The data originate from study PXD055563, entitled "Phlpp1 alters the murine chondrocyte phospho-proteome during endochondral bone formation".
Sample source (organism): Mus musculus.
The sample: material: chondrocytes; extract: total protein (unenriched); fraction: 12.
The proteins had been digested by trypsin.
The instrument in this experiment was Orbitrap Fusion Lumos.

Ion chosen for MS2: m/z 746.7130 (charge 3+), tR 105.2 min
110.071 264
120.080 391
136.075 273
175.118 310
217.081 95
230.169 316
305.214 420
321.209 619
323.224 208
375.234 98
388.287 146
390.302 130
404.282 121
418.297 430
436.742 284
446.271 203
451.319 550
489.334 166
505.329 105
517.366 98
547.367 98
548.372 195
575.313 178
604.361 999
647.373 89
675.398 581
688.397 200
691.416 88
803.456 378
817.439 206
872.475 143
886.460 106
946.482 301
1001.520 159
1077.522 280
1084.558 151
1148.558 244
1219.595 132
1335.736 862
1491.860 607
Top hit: [+304.2071]-LADAQSEAAMEEIEATVR
Certainty: confident
Modified residues: a TMTpro tag on the N-terminus
Chemical formula: C87[13C]7H157N23[15N]2O35S
Theoretical neutral mass: 2237.1170 Da
From protein: Iron-sulfur cluster co-chaperone protein HscB (Hscb, Q8K3A0)
Position in protein: 171-188
Species: Mus musculus
Fragment assignments: {"175.12": "y1", "217.08": "internal SE", "305.21": "whole tag", "375.23": "y3", "390.30": "a1", "418.30": "b1", "446.27": "y4", "489.33": "b2", "575.31": "y5", "604.36": "b3", "675.40": "b4", "688.40": "y6", "803.46": "b5", "817.44": "y7", "872.48": "b6-H2O", "946.48": "y8", "1001.52": "b7-H2O", "1077.52": "y9", "1148.56": "y10", "1219.60": "y11"}